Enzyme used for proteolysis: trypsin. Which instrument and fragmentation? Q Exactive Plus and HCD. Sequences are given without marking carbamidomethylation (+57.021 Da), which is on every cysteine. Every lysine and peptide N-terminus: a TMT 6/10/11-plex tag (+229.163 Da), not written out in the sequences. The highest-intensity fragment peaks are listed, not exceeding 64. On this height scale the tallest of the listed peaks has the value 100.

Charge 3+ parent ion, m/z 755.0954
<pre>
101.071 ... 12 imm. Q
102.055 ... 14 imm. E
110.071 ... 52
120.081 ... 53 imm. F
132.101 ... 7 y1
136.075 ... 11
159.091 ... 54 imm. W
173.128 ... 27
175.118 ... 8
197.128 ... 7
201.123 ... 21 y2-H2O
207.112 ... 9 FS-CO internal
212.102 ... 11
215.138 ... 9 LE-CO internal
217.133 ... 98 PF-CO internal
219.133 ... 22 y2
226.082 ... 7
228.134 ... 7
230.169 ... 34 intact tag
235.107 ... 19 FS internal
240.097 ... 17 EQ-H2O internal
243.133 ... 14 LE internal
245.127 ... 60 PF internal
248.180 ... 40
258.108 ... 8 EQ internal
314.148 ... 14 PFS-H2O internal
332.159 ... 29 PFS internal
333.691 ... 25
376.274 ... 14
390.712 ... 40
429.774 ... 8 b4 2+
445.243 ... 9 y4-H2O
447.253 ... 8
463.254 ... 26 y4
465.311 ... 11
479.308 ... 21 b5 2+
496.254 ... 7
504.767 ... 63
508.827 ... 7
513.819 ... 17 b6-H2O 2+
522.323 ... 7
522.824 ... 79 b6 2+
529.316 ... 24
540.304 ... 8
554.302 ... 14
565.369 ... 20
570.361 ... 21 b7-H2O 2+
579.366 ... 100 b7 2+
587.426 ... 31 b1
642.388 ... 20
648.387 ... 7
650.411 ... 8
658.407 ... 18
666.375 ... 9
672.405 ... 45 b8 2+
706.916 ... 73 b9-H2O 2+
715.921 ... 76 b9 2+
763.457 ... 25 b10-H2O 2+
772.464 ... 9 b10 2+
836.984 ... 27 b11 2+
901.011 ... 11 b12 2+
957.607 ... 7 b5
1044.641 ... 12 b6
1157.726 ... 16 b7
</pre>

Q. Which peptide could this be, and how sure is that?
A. KPSSVSLWSLEQPFSI
Estimated confidence: 99%
Not ruled out: none in contention

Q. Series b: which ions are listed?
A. b1, b4, b5, b6, b7, b8, b9, b10, b11 and b12.

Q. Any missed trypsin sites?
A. No.

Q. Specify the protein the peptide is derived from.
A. Phosphatidylinositol 4,5-bisphosphate 3-kinase catalytic subunit delta isoform (Pik3cd, O35904), residues 310 to 325; number of other genes with the same peptide: 1.